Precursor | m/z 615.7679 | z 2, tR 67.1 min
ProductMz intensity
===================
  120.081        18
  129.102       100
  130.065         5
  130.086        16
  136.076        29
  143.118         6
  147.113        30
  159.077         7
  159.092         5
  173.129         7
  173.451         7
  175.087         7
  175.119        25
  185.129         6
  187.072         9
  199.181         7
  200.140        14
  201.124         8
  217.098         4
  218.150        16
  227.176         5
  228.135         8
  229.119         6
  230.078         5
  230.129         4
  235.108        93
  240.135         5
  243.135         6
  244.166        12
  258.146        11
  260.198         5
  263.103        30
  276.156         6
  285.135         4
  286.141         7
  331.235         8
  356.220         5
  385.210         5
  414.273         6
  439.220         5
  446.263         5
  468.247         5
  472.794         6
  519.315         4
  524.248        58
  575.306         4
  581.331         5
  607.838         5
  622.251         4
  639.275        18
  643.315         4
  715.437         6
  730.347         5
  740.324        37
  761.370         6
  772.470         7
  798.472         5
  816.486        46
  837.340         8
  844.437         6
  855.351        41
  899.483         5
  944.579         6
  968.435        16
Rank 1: DFIDTN[+0.9840]GYER (confidence 0.99)
Modifications: deamidation on N6
Monoisotopic mass: 1229.5200 Da
Share of listed intensity explained: 45%
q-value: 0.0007
Measured neutral mass: 1229.521 Da
Peak identities:
- 120.081: imm F
- 136.076: imm Y
- 175.119: y1
- 201.124: internal ID-CO
- 229.119: internal ID
- 235.108: a2
- 263.103: b2
- 524.248: y4
- 622.251: y5-NH3
- 639.275: y5
- 740.324: y6
- 837.340: y7-H2O
- 855.351: y7
- 968.435: y8

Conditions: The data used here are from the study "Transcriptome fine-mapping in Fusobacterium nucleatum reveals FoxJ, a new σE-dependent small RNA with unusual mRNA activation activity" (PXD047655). Material from Fusobacterium nucleatum subsp. nucleatum ATCC 23726 was analysed. Digestion was done with trypsin. The fragmentation method was HCD, and the measurements were made on Orbitrap Fusion.